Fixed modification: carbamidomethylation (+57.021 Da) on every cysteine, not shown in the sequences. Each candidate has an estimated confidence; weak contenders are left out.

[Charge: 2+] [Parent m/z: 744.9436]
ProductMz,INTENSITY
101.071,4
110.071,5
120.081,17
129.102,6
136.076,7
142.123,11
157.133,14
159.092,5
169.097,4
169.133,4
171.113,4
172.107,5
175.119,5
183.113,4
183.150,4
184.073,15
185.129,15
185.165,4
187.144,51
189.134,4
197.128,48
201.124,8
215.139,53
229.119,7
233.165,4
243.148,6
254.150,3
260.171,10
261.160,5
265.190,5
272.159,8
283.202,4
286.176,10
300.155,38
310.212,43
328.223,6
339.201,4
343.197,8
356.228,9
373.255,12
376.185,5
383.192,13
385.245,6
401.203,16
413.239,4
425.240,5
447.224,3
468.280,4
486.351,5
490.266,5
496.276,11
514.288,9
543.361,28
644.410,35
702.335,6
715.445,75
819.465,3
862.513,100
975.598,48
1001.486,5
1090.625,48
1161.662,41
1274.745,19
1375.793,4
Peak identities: 862.513 = y8 | 715.445 = y7 | 215.139 = b2 | 187.144 = a2 | 197.128 = b2-H2O | 1090.625 = y10 | 975.598 = y9 | 310.212 = b3-H2O | 1161.662 = y11 | 300.155 = int. LAD | 644.410 = y6 | 543.361 = y5 | 1274.745 = y12 | 120.081 = F immonium | 401.203 = int. TLAD | 185.129 = int. LA | 157.133 = int. LA-CO | 373.255 = y3 | 496.276 = b5-H2O | 260.171 = y2 | 286.176 = int. TLA | 514.288 = b5 | 356.228 = y3-NH3 | 201.124 = int. DL-CO | 272.159 = int. TGI | 343.197 = int. ATGI | 229.119 = int. DL | 328.223 = b3 | 243.148 = y2-NH3 | 385.245 = int. TGII | 172.107 = y1-NH3 | 261.160 = int. LF | 376.185 = int. DLF | 1375.793 = y13 | 233.165 = int. LF-CO | 189.134 = y1 | 413.239 = int. LADL | 171.113 = int. GI | 254.150 = int. TGI-H2O | 447.224 = int. ADLF
Peptide call: ITLADLFATGIIAR(me)
Match confidence: 0.90
Modified residues: methylation on R14
Formula: C69H117N17O19
Intensity explained: 86%
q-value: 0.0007
Protein: Elongation factor 1-gamma (NCU03826, Q7S7R7)

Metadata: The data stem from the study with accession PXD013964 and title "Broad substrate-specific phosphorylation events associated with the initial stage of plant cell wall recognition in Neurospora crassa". Biological source: Neurospora crassa. Conditions of this sample: strain: FGSC 2489; genotype: wild type; medium: Vogel's salts, pre-grown on 2% sucrose; treatment: glucomannodextrins; dose: 2 mM; time: 2 minute. The protease here was trypsin. Recorded on Q Exactive.